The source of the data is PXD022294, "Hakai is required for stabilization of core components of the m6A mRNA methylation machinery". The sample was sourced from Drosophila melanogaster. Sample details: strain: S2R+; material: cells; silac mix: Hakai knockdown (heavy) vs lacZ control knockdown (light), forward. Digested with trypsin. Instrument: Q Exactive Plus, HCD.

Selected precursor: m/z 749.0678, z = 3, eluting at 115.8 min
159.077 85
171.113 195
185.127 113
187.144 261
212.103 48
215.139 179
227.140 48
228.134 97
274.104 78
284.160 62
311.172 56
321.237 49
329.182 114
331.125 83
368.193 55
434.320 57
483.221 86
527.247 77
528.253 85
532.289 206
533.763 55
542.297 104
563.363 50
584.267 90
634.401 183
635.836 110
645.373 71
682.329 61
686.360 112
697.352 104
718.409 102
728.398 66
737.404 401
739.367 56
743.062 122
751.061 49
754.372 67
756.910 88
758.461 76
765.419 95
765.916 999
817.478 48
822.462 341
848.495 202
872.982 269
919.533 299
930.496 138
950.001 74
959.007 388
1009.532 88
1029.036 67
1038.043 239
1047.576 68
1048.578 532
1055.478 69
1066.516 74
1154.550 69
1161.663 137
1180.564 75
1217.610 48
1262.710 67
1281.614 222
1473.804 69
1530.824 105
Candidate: GLGTGDTLGPNTIEAVDAEIK[Label:13C(6)15N(2)]R[Label:13C(6)15N(4)] (0.99)
Modifications: a heavy SILAC label on K21 and a heavy SILAC label on R22
Theoretical neutral mass: 2244.1717 Da
Precursor mass error: +4.4 ppm
Share of listed intensity explained: 78%
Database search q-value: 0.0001
Protein: ATP-dependent zinc metalloprotease YME1L (YME1L, F3YDF1)
Position in protein: 672-693
Organism: Drosophila melanogaster
Measured neutral mass: 2244.182 Da
Explained peaks: 185.127 -> y1, 321.237 -> y2, 434.320 -> y3, 563.363 -> y4, 634.401 -> y5, 848.495 -> y7, 919.533 -> y8, 1048.578 -> y9, 1161.663 -> y10, 1262.710 -> y11, 1473.804 -> y13, 737.404 -> y13^2, 1530.824 -> y14, 765.916 -> y14^2, 822.462 -> y15^2, 872.982 -> y16^2, 930.496 -> y17^2, 959.007 -> y18^2, 1009.532 -> y19^2, 1038.043 -> y20^2, 171.113 -> b2, 228.134 -> b3, 329.182 -> b4, 728.398 -> y13-H2O^2, 756.910 -> y14-H2O^2, 950.001 -> y18-H2O^2, 1029.036 -> y20-H2O^2, 311.172 -> b4-H2O, 368.193 -> b5-H2O, 483.221 -> b6-H2O, 584.267 -> b7-H2O, 697.352 -> b8-H2O, 754.372 -> b9-H2O, 1066.516 -> b12-H2O, 743.062 -> prec-H2O^3, 159.077 -> int GT, 187.144 -> int TL-CO, 212.103 -> int PN, 215.139 -> int TL, 274.104 -> int TGD, 331.125 -> int GTGD